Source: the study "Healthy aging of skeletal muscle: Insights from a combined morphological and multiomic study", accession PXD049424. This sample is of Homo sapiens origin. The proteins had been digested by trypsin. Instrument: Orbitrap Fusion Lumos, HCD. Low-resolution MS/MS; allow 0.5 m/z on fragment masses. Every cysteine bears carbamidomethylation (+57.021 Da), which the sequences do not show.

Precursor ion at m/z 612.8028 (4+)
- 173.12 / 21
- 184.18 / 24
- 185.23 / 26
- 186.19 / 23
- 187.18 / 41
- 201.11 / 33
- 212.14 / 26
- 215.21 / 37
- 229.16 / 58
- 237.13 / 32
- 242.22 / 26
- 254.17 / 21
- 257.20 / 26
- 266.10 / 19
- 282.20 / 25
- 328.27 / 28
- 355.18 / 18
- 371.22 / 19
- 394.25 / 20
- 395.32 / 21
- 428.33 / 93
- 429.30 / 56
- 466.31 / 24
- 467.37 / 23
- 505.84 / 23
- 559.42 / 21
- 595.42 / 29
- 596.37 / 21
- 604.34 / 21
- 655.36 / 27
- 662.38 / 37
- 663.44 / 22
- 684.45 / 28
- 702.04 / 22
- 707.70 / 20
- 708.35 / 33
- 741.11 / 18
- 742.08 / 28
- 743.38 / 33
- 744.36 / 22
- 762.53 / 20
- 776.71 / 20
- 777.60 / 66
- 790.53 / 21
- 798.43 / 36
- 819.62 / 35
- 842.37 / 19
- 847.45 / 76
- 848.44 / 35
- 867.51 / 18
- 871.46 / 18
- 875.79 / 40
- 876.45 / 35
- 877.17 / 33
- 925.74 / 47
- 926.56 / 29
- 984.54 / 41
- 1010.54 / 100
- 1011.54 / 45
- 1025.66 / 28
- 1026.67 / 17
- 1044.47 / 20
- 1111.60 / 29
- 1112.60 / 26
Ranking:
1) NNVASLVINKVDHSDVGEYSCK, probability 99%
PTMs: only the fixed ones | Chemical formula: C103H166N30O37S | Explained intensity: 24% | Backbone bonds with an ion: 11 of 21 | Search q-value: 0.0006 | Protein: Titin (TTN, Q8WZ42) | Residues: 7999-8020 | Neutral mass: 2447.182 Da
Explained peaks: {"a2": 201.11, "b2-NH3": 212.14, "b2": 229.16, "b3": 328.27, "a4": 371.22, "y3": 394.25, "y17^3": 655.36, "y20^3": 741.11, "y6": 743.38, "y13^2": 762.53, "y14^2": 819.62, "y7": 842.37, "y15^2": 875.79, "y16^2": 925.74, "y18^2 or a10": 1025.66, "y9": 1044.47}